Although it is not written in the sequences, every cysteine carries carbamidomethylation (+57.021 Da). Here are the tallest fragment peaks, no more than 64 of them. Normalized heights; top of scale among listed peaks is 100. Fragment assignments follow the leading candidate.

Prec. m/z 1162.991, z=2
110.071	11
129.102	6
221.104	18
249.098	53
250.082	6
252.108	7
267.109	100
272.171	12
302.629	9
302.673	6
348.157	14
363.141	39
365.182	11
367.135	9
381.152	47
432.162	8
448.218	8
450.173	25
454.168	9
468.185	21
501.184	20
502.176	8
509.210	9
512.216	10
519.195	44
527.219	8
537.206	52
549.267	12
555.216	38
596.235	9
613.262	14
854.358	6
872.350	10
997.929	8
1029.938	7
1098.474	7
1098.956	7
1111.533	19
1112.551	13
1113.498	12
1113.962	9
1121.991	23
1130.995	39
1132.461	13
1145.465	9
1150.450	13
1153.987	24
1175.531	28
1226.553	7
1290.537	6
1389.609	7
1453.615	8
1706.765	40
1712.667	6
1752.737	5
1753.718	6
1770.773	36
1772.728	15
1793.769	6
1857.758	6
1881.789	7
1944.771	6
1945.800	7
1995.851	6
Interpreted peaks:
365.182 y2
512.216 y3
613.262 y4
1175.531 y8
1290.537 y9
1453.615 y10
1770.773 y13
1857.758 y14
1029.938 y16++
1098.474 y17++
267.109 b2
381.152 b3
468.185 b4
555.216 b5
872.350 b8
1150.450 b10
129.102 y1-H2O
348.157 y2-NH3
448.218 y3-CH4SO
549.267 y4-CH4SO
596.235 y4-NH3
1111.533 y8-CH4SO
1226.553 y9-CH4SO
1706.765 y13-CH4SO
1752.737 y13-H2O
1753.718 y13-NH3
249.098 b2-H2O
363.141 b3-H2O
450.173 b4-H2O
537.206 b5-H2O
854.358 b8-H2O
509.210 b9-H2O++
527.219 a5
1130.995 precursor-CH4SO++
1153.987 precursor-H2O++
252.108 internal HN
110.071 Imm-H
What it could be:
1. EHNSSPGYYDGRYWTM(+15.99)W(+31.99)K (90%)
Explained intensity: 72%
Bond coverage: 11 of 17
Residues whose order the peaks leave open: P6-Y8, G11-W14, W17-K18

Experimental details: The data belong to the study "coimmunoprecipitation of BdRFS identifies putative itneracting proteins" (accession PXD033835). Source species: Brachypodium distachyon. Experimental condition: material: leaf; health: healthy; extract: co-immunoprecipitation eluate, in-gel trypsin digest. enzyme=trypsin. Recorded with HCD fragmentation (instrument: Q Exactive HF).